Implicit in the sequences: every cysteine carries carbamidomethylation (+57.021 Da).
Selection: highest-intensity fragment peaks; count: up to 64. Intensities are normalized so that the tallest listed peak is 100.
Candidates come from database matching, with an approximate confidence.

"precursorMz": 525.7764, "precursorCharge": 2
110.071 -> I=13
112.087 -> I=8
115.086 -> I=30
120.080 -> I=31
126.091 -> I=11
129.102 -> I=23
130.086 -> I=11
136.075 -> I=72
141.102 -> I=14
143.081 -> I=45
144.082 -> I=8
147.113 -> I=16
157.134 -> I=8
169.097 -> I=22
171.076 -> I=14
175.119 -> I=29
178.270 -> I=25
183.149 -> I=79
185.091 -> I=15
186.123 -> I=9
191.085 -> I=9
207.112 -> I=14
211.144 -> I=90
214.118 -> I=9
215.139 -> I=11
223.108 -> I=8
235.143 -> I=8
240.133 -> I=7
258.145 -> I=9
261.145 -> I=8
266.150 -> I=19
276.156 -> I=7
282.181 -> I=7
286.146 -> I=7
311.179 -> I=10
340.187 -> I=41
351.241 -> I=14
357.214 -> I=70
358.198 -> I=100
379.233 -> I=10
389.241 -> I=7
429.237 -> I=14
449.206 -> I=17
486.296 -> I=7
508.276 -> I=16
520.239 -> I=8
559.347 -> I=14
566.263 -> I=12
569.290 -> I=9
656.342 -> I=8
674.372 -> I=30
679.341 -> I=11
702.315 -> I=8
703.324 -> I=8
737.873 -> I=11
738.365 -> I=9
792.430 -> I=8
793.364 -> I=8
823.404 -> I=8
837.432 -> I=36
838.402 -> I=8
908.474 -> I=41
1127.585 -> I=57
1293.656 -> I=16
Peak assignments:
y1	147.11
y2	276.16
y3	389.24
y4	559.35
y5	674.37
y6	837.43
y7	908.47
b2	143.08
b3	214.12
y1-H2O	129.10
y1-NH3	130.09
y2-H2O	258.15
a2	115.09
a3	186.12
internal-YDK[Acetyl]	449.21
internal-AYDK[Acetyl]	520.24
Imm-K(ac)-NH3	126.09
Imm-Y	136.08
Interpretation: AAAYDK[Acetyl]LEK
Confidence: 90%
Mass error: -1.0 ppm; Matched intensity: 30%; Backbone bonds with an ion: 7 of 8; Order not shown by the fragments: none

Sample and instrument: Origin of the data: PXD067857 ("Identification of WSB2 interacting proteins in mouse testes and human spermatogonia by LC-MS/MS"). The study covers Homo sapiens and Mus musculus. The digest was prepared with trypsin. Spectrometer: Orbitrap Fusion Lumos. The software merged each recognised isotope cluster into one peak at charge 1.